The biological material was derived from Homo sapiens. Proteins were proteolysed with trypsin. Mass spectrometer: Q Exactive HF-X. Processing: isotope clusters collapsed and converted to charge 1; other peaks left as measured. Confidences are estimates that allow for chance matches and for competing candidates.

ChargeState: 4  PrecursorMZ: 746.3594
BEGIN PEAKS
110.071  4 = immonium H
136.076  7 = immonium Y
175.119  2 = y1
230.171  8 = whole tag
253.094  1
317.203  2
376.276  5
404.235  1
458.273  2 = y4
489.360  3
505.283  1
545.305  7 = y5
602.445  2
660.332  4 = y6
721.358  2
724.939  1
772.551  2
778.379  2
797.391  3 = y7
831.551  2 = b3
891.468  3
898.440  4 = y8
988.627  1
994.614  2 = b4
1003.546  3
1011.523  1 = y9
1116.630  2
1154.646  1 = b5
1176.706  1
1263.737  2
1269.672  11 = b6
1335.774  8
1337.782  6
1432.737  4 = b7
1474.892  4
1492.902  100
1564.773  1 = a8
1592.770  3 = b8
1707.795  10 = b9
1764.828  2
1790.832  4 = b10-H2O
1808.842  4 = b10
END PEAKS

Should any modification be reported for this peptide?
Yes, namely a TMT 6/10/11-plex tag on the N-terminus, a TMT 6/10/11-plex tag on K2, carbamidomethylation on C5 and carbamidomethylation on C8.

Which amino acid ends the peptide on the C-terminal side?
R (arginine).

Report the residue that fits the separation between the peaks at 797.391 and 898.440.
Peak-to-peak difference 101.049; matches threonine (T), residue mass 101.048.

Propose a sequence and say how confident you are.
[TMT6plex]-PK[TMT6plex]FYC[Carbamidomethyl]DYC[Carbamidomethyl]DTYLTHDSPSVR (secure)